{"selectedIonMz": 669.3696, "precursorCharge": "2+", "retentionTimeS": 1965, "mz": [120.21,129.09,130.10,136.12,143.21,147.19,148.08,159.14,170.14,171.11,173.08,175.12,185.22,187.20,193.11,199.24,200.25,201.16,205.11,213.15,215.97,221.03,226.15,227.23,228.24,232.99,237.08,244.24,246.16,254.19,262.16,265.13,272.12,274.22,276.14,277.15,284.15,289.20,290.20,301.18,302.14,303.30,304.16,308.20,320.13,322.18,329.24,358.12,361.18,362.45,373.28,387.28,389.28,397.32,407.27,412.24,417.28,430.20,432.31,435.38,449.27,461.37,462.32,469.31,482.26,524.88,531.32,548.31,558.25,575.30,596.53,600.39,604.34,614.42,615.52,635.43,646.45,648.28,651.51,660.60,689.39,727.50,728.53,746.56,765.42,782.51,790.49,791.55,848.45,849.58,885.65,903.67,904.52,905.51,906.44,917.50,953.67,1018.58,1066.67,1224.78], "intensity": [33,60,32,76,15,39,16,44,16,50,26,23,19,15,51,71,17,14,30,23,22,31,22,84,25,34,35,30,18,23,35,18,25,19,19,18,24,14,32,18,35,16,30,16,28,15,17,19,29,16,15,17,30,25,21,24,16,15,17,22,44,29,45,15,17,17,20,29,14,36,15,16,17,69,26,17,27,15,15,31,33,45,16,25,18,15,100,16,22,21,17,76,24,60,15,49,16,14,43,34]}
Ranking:
  IGTYLTNITVDK	0.99
Molecular formula: C60H100N14O20
Intensity explained: 32%
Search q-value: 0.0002
Protein: 3-isopropylmalate dehydratase large subunit (leuC, P56934)
Stretches of unproven order: none
Annotated peaks:
mz,ion
147.19,y1
262.16,y2
361.18,y3
462.32,y4
575.30,y5
689.39,y6
790.49,y7
903.67,y8
1066.67,y9
1224.78,y11
171.11,b2
272.12,b3
435.38,b4
548.31,b5
129.09,y1-H2O
254.19,b3-H2O
417.28,b4-H2O
143.21,a2
244.24,a3
407.27,a4
660.60,parent-H2O(2+)
136.12,immonium Y
791.55,y7 M+1
904.52,y8 M+1

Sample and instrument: Organism of origin: Buchnera aphidicola str. APS (Acyrthosiphon pisum). Sample conditions: strain: APS (symbiont of Acyrthosiphon pisum); material: Buchnera cells isolated from pea aphids; host: Acyrthosiphon pisum line LSR1, 4th instar. Protein digestion was performed with trypsin. Measurements were performed with Orbitrap Fusion as the instrument. MS2 resolution: low (0.5 m/z tolerance).